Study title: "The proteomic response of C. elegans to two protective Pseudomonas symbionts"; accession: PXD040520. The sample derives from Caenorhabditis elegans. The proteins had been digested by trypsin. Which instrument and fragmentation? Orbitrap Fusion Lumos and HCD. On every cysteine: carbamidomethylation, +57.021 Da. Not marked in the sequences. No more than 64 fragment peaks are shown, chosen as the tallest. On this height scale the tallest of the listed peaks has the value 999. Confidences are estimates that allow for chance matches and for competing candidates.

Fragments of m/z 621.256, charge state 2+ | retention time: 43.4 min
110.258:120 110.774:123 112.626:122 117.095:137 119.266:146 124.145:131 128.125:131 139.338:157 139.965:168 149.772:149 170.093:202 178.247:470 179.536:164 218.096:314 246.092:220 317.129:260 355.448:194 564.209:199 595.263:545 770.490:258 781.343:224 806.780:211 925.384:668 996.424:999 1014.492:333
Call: NMAGSADYPCR, 0.90
Modified residues: only the fixed ones; Monoisotopic mass: 1240.4965 Da; Cleavages seen: 4 of 10; From protein: Transmembrane 9 superfamily member (CELE_Y41D4A.4, U4PRX8); Protein positions: 410-420; Organism: Caenorhabditis elegans; Order taken from the database: N1-M2, G4-S5, A6-D7, Y8-R11
Identified fragments: 218.10 a2, 246.09 b2, 317.13 b3, 595.26 y4, 781.34 y6, 925.38 y8, 996.42 y9